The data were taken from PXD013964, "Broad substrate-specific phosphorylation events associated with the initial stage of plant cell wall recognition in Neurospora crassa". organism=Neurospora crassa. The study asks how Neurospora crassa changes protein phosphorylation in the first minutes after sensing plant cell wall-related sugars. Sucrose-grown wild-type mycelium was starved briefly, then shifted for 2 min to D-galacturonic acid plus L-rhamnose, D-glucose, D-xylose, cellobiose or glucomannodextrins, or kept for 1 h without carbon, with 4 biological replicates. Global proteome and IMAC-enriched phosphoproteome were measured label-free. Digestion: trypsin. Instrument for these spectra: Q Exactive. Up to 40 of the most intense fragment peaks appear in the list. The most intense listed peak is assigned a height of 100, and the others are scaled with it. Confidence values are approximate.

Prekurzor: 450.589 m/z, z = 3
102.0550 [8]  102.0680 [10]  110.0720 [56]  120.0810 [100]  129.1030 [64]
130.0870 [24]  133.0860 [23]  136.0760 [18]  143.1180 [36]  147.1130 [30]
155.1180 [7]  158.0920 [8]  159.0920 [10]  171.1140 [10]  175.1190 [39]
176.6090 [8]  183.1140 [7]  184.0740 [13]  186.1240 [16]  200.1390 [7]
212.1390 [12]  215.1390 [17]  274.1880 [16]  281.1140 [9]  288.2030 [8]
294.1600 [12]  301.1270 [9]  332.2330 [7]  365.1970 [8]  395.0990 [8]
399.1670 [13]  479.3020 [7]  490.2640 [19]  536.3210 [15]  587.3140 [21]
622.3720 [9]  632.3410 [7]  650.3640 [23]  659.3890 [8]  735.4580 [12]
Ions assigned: {"y1": 175.1190, "y2": 274.1880, "y4": 490.2640, "y5": 587.3140, "y5++": 294.1600, "b6": 650.3640, "y1-NH3": 158.0920, "a6": 622.3720, "imm E": 102.0550}
Best hit: LPRPEGIPSEVR
Probability correct: 0.90
Calculated mass: 1348.7463 Da | Backbone bonds with an ion: 5 of 11 | From protein: Carbamoyl phosphate synthase arginine-specific large chain, mitochondrial (arg-3, Q7SH52) | Position in protein: 1146-1157 | Stretches of unproven order: L1-G6, S9-E10